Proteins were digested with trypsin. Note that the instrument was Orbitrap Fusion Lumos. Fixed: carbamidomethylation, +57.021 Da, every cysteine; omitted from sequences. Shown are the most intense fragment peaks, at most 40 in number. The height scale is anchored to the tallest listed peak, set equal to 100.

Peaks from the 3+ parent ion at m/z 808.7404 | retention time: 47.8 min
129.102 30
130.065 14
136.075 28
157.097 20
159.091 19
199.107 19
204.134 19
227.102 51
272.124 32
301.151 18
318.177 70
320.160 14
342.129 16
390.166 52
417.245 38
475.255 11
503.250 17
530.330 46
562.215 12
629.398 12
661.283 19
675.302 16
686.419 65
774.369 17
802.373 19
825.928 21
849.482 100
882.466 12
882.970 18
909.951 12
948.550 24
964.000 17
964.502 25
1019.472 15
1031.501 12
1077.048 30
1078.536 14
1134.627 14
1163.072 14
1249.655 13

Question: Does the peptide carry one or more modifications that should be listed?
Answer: No, none.

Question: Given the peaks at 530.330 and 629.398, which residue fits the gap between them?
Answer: A difference of 99.068 is observed; it matches valine (V), residue mass 99.068.

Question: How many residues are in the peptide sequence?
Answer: Peptide length = 22 residues.

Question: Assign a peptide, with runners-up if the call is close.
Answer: VGDPEYISGEKDWVYGVLVNGK
How sure: 99%

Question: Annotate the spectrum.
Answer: 849.482 y8, 318.177 y3, 686.419 y7, 390.166 internal PEY, 227.102 internal PE, 530.330 y5, 417.245 y4, 272.124 b3, 129.102 a2, 1077.048 y19^2, 136.075 immonium Y, 964.502 y17^2 13C, 948.550 y9, 825.928 y15^2, 157.097 b2, 199.107 internal PE-CO, 204.134 y2, 159.091 immonium W, 661.283 b6, 301.151 y3-NH3, 882.970 y16^2 13C, 964.000 y17^2, 774.369 b7, 503.250 internal PEYI, 342.129 internal DPE, 1134.627 y10, 1163.072 y21^2, 320.160 internal VYG, 1249.655 y11, 882.466 y16^2, 629.398 y6

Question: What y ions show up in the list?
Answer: y2, y3, y4, y5, y6, y7, y8, y9, y10, y11, y15, y16, y17, y19 and y21.

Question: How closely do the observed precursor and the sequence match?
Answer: From the calculated m/z, 808.7409, an error of -0.6 ppm follows.

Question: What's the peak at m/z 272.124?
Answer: At m/z 272.124: b3, corresponding to the first 3 residues (VGD), charge 1+.

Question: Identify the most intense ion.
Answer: Ion: y8. m/z: 849.482. Corresponds to the last 8 residues (YGVLVNGK), charge 1+.